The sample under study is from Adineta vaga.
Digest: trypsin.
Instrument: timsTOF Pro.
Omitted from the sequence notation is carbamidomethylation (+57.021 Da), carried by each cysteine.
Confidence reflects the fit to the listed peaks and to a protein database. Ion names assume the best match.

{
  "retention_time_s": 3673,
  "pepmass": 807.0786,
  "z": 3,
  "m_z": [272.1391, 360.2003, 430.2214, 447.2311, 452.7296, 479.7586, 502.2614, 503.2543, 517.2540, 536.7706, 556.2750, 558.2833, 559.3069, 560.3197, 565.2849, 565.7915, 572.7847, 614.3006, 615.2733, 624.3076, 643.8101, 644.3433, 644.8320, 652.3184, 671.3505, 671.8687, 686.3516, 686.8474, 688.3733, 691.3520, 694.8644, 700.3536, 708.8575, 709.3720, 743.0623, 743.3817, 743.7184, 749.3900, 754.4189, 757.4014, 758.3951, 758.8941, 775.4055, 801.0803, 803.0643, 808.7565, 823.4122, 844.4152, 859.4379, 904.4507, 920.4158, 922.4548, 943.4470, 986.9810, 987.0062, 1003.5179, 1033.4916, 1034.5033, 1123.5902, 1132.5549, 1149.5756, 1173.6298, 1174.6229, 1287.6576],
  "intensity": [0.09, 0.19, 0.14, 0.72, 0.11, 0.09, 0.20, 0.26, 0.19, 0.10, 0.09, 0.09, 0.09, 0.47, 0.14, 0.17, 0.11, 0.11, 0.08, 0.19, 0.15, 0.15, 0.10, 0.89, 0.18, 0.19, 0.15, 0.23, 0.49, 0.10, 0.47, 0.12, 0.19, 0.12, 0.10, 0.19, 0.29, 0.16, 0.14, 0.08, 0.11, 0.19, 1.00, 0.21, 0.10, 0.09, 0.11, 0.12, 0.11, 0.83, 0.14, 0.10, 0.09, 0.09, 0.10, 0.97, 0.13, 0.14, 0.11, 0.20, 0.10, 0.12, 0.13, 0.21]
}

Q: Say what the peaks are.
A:
360.2003,y(3)
447.2311,y(4)
560.3197,y(5)
688.3733,y(6)
775.4055,y(7)
904.4507,y(8)
452.7296,y(8)^2
1003.5179,y(9)
502.2614,y(9)^2
1173.6298,y(11)
1287.6576,y(12)
644.3433,y(12)^2
920.4158,b(8)
1033.4916,b(9)
517.2540,b(9)^2
1132.5549,b(10)
652.3184,b(12)^2
708.8575,b(13)^2
758.3951,b(14)^2
987.0062,b(18)^2
272.1391,y(2)-NH3
671.3505,y(6)-NH3
757.4014,y(7)-H2O
643.8101,b(12)-NH3^2
700.3536,b(13)-NH3^2
749.3900,b(14)-H2O^2
801.0803,precursor-H2O^3
758.8941,b(14)^2 M+1
1034.5033,b(9) M+1
1174.6229,y(11) M+1

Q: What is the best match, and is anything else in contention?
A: SSPQDKYNLVNGIVESQISANR
Estimated probability: 0.99
Next best: n/a

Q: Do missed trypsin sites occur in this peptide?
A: Cleavage did not occur after K6; the total is 1.

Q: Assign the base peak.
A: It is y(7) at m/z 775.4055: the last 7 residues (SQISANR), charge 1+.

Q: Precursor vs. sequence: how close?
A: m/z (calc) = 807.0786; error = 0.0 ppm.